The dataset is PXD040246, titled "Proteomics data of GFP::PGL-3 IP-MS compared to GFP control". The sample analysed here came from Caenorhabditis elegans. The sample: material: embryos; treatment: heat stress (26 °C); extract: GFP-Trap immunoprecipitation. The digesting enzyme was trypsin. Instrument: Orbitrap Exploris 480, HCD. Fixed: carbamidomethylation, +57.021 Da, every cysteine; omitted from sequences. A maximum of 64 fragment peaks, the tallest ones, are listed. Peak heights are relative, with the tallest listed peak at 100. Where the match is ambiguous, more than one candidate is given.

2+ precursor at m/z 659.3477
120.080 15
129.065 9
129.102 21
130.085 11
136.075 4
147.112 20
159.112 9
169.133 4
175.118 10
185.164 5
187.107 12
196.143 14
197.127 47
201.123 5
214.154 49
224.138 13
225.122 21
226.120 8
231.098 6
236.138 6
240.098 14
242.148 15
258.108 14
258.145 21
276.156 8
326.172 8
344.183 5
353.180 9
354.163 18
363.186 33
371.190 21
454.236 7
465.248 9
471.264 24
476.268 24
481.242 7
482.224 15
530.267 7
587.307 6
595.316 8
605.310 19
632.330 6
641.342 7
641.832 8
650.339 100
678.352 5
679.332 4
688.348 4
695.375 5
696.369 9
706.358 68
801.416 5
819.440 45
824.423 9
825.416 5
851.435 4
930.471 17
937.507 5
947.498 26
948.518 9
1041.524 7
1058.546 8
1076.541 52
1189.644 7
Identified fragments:
- 147.112: y1
- 276.156: y2
- 363.186: y3
- 476.268: y4
- 605.310: y5
- 706.358: y6
- 819.440: y7
- 947.498: y8
- 1076.541: y9
- 595.316: y10(2+)
- 242.148: b2
- 371.190: b3
- 129.102: y1-H2O
- 130.085: y1-NH3
- 258.145: y2-H2O
- 688.348: y6-H2O
- 930.471: y8-NH3
- 465.248: y8-H2O(2+)
- 224.138: b2-H2O
- 225.122: b2-NH3
- 353.180: b3-H2O
- 354.163: b3-NH3
- 481.242: b4-H2O
- 482.224: b4-NH3
- 695.375: b6-H2O
- 214.154: a2
- 650.339: prec-H2O(2+)
- 201.123: int LS
- 231.098: int TE
- 240.098: int EQ-H2O
- 258.108: int EQ
Proposed peptides:
- QLEQLTELSEK, 0.99
Error: -1.1 ppm | Bond coverage: 10 of 10 | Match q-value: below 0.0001 | Precursor neutral mass: 1316.681 Da